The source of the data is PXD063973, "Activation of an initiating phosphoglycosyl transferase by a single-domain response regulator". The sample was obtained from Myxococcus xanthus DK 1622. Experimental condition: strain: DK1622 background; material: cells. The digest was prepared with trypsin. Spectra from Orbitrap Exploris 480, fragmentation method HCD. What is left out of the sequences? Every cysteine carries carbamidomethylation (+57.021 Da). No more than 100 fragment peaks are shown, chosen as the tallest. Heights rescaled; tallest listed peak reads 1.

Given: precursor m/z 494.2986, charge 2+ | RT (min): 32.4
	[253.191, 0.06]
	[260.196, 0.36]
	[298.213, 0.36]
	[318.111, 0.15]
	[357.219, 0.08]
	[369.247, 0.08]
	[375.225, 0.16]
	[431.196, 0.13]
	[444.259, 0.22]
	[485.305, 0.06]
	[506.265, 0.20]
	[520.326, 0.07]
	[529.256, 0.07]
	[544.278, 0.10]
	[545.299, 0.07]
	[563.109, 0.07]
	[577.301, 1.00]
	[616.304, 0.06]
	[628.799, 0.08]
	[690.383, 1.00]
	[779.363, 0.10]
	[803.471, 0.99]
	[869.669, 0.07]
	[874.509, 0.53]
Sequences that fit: {"LALLAMDLK": "confident, 99%"}
Mods: none; Molecular formula: C45H82N10O12S; Mass error: -0.8 ppm; Intensity explained: 83%; Bond coverage: 7 of 8; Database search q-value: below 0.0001; From protein: Polyketide synthase type I (MXAN_4529, Q1D3S6); Residues: 16-24; Stretches of unproven order: L8-K9
Fragment annotation: 260.196 (y2), 298.213 (b3), 318.111 (int(AMD)), 357.219 (y3-H2O), 369.247 (int(ALLA)), 375.225 (y3), 431.196 (int(LAMD)), 506.265 (y4), 577.301 (y5), 690.383 (y6), 803.471 (y7), 874.509 (y8)